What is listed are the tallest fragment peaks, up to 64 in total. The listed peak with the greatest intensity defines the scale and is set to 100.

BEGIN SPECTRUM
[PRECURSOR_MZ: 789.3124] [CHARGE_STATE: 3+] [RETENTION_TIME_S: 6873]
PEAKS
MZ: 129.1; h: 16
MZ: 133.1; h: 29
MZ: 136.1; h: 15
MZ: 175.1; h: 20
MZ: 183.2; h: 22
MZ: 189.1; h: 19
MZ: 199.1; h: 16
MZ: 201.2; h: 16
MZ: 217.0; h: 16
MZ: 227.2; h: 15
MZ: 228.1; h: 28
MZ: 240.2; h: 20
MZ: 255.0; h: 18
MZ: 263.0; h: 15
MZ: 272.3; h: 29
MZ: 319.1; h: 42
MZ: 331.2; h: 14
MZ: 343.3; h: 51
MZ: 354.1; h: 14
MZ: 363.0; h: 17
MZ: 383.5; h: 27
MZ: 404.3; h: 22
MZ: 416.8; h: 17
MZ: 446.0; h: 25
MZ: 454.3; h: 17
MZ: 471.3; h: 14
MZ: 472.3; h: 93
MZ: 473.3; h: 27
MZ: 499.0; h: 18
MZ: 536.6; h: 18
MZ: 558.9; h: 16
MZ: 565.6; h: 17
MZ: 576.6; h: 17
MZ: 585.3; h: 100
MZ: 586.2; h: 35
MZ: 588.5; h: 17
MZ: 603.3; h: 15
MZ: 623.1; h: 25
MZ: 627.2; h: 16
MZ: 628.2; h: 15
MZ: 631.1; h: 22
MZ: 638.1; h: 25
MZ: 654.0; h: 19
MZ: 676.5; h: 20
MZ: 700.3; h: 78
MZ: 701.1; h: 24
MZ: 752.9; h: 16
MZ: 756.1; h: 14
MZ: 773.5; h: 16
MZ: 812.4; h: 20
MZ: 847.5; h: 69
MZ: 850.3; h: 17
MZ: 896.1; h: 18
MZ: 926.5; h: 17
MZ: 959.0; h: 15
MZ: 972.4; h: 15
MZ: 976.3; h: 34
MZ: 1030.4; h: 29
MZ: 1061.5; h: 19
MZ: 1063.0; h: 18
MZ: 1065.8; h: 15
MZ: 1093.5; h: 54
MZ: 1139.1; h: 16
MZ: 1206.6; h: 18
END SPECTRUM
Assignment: TGC(cam)IS(ph)EEDTSDDEFDIEAPR
ID confidence: toss-up
Other contenders: TGC(cam)ISEEDTS(ph)DDEFDIEAPR [long shot]; TGC(cam)ISEEDT(ph)SDDEFDIEAPR [long shot]
Protein: Endosomal/prevacuolar sodium/hydrogen exchanger (NHX1, Q04121)
Position in protein: 490-509
Precursor neutral mass: 2364.915 Da
Labelled peaks (best match): 175.1: y1; 272.3: y2; 343.3: y3; 472.3: y4; 585.3: y5; 700.3: y6; 847.5: y7; 976.3: y8; 1206.6: y10; 319.1: b3; 972.4: b8; 454.3: y4-18; 959.0: y16-18^2; 473.3: y4 13C; 586.2: y5 13C; 701.1: y6 13C

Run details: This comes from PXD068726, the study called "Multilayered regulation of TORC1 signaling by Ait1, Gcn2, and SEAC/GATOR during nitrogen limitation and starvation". The sample is from Saccharomyces cerevisiae. Peptides were produced with trypsin as the protease. Instrument used: Orbitrap Fusion Lumos. MS2 resolution: low (0.5 m/z tolerance).